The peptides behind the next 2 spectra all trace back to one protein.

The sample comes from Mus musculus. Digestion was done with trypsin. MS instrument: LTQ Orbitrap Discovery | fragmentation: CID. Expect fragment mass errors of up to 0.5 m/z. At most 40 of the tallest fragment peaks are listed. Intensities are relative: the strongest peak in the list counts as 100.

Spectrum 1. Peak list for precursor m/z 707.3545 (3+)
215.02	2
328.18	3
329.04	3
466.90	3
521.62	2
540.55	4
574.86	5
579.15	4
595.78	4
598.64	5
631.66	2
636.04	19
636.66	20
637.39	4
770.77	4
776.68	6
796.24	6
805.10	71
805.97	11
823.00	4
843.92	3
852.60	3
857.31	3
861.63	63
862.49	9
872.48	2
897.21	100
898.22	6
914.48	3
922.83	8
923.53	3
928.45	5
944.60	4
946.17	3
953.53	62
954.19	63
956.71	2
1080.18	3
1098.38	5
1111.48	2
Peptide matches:
1) TLLALGC[Carbamidomethyl]H[Carbamidomethyl]VGIADEHAEEK: 85%
Ions assigned:
215.02	b2
328.18	b3
636.04	y17³⁺
776.68	y13²⁺
805.10	y14²⁺
823.00	b15²⁺
857.31	y7
861.63	y15²⁺
897.21	y16²⁺
923.53	b8
928.45	y8
953.53	y17²⁺
1098.38	y10

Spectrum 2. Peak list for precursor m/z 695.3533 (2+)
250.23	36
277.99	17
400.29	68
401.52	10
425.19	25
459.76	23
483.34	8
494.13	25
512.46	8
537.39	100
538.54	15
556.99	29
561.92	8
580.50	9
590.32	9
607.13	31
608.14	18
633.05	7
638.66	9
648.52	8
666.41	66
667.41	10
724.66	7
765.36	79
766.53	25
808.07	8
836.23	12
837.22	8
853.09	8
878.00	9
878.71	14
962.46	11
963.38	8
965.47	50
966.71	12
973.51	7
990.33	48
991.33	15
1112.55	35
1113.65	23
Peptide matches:
1) [Carbamidomethyl]-GYFSLVEHPQR: 85%
Ions assigned:
250.23	a2
277.99	b2
400.29	y3
425.19	b3
483.34	y8²⁺
494.13	b4-H2O
537.39	y4
538.54	y4 isotope
556.99	y9²⁺
638.66	y10²⁺
666.41	y5
667.41	y5 isotope
765.36	y6
766.53	y6 isotope
878.71	y7
962.46	a8
965.47	y8
973.51	b8-NH3
990.33	b8
991.33	b8 isotope
1112.55	y9
1113.65	y9 isotope

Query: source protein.
Ryanodine receptor 2 (Ryr2, E9Q401).